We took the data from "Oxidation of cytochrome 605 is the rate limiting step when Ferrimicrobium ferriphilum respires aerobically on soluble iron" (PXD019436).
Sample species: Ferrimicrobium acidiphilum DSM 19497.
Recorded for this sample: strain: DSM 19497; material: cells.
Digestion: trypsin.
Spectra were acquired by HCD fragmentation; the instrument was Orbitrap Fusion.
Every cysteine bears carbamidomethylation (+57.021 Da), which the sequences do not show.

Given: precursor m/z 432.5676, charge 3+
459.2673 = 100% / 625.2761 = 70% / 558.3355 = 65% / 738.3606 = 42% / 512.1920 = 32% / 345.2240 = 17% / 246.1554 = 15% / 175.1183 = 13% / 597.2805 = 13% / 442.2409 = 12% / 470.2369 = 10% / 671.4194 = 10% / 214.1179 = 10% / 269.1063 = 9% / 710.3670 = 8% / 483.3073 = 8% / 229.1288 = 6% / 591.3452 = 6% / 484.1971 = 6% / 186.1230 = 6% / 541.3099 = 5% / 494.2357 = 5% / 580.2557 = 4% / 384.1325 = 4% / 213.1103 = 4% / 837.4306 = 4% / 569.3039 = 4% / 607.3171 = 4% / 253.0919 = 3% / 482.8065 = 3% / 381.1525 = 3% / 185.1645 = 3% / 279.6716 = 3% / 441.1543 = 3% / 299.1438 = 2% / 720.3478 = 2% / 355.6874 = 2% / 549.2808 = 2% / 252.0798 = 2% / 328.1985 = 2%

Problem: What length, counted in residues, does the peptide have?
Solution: It contains 12 residues.

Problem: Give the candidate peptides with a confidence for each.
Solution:
1. MHDGALLVNVAR (confidence 99%)

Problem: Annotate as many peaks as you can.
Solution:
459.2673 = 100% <y4> / 625.2761 = 70% <b6> / 558.3355 = 65% <y5> / 738.3606 = 42% <b7> / 512.1920 = 32% <b5> / 345.2240 = 17% <y3> / 246.1554 = 15% <y2> / 175.1183 = 13% <y1> / 597.2805 = 13% <a6> / 442.2409 = 12% <y4-NH3> / 470.2369 = 10% <none> / 671.4194 = 10% <y6> / 214.1179 = 10% <internal VN> / 269.1063 = 9% <b2> / 710.3670 = 8% <a7> / 483.3073 = 8% <none> / 229.1288 = 6% <y2-NH3> / 591.3452 = 6% <none> / 484.1971 = 6% <a5> / 186.1230 = 6% <internal VN-CO> / 541.3099 = 5% <y5-NH3> / 494.2357 = 5% <none> / 580.2557 = 4% <none> / 384.1325 = 4% <b3> / 213.1103 = 4% <none> / 837.4306 = 4% <b8> / 569.3039 = 4% <none> / 607.3171 = 4% <none> / 253.0919 = 3% <internal HD> / 482.8065 = 3% <none> / 381.1525 = 3% <internal HDGA> / 185.1645 = 3% <none> / 279.6716 = 3% <y5++> / 441.1543 = 3% <b4> / 299.1438 = 2% <none> / 720.3478 = 2% <b7-H2O> / 355.6874 = 2% <none> / 549.2808 = 2% <none> / 252.0798 = 2% <none> / 328.1985 = 2% <y3-NH3>

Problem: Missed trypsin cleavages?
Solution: No.

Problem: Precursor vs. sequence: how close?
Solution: The theoretical m/z is 432.5678, which gives an error of -0.5 ppm.

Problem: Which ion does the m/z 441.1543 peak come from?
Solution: The peak at m/z 441.1543 is assigned to b4, which represents the first 4 residues (MHDG), charge 1+.

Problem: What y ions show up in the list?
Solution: y1, y2, y3, y4, y5 and y6.